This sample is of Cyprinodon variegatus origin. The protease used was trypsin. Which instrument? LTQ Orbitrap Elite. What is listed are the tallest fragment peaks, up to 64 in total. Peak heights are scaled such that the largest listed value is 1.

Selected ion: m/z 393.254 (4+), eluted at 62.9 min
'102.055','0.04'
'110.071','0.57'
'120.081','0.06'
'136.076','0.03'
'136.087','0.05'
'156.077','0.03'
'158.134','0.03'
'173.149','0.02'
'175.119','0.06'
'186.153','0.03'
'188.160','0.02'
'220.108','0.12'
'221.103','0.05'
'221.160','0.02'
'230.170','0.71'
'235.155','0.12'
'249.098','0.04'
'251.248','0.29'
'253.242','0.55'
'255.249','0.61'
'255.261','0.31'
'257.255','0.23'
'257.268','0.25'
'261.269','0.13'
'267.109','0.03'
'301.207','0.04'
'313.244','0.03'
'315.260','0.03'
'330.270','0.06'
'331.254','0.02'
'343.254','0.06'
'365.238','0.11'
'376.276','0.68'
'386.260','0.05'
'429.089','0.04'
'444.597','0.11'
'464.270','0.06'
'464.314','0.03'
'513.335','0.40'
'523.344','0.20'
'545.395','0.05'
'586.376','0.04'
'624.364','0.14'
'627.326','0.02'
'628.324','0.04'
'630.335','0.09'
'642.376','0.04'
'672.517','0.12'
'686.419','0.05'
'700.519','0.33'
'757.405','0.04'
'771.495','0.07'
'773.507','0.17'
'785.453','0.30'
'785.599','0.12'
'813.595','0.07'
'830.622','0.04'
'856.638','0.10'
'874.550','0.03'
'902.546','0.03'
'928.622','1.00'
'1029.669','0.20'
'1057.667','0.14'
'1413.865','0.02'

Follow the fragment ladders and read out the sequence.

Precursor m/z 393.254, charge 4+, neutral mass 1568.987 Da.

Take water plus a proton (19.018) as the start and read the y series from the C-terminus:
y1 376.276: +357.258 = K(+229.16)
y2 513.335: +137.059 = H
y3 642.376: +129.041 = E
y4 757.405: +115.029 = D
Difference between MH+ and the last y ion: 812.59 = residues left unassigned

b ladder as read from the N-terminus, with a proton (1.007) as the base:
b1 343.254: +342.247 = L/I with the terminal +229.16
b2 700.519: +357.265 = K(+229.16)
b3 813.595: +113.076 = L/I
b4 928.622: +115.027 = D
b5 1057.667: +129.045 = E
From the last b ion to the whole peptide (MH+, less water): 494.32 = a gap (could be H + K(+229.16), in either order)

Answer: the peptide is [TMT6plex]-IK[TMT6plex]IDEHK[TMT6plex], with calculated mass 1568.986 Da. The masses do not tell L from I, so that choice is not read from the ladders.

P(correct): 0.99
Fragment ions: 102.055 = immonium E, 110.071 = immonium H, 230.170 = cleaved tag, 315.260 = a1, 343.254 = b1, 376.276 = y1, 513.335 = y2, 586.376 = internal-K[TMT6plex]ID, 624.364 = y3-H2O, 642.376 = y3, 672.517 = a2, 700.519 = b2, 757.405 = y4, 785.599 = a3, 813.595 = b3, 928.622 = b4, 1029.669 = a5, 1057.667 = b5